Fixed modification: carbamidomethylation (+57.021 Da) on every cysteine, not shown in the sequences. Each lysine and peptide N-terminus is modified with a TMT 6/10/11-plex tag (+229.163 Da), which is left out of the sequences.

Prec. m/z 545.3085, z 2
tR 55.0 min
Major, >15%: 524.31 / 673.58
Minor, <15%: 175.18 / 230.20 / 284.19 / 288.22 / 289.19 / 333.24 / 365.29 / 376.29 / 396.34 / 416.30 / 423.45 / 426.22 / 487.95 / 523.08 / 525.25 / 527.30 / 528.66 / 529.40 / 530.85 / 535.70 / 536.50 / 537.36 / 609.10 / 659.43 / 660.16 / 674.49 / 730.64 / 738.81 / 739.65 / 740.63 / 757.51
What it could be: {"ADLIDTGR": 0.90}
Elemental formula: C43[13C]4H81N12[15N]O16; Precursor mass error: -0.4 ppm; Matched intensity: 10%; Bonds covered: 1 of 7; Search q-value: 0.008; From protein: Macrophage scavenger receptor types I and II (Msr1, Q3U2C3); Residues: 137-144; Neutral mass: 1088.602 Da
Annotated peaks:
y3+	333.24
prec-H2O++	536.50
b5-H2O+	739.65
b5+	757.51

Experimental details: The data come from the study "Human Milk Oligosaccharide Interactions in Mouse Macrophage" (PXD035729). Source species: Mus musculus. Conditions of this sample: strain: RAW 264.7; material: macrophage cells; extract: streptavidin enrichment of probe-crosslinked proteins. Proteins were subjected to digestion with trypsin. Fragmentation type: CID. The fragment scans are low resolution (about ±0.5 m/z).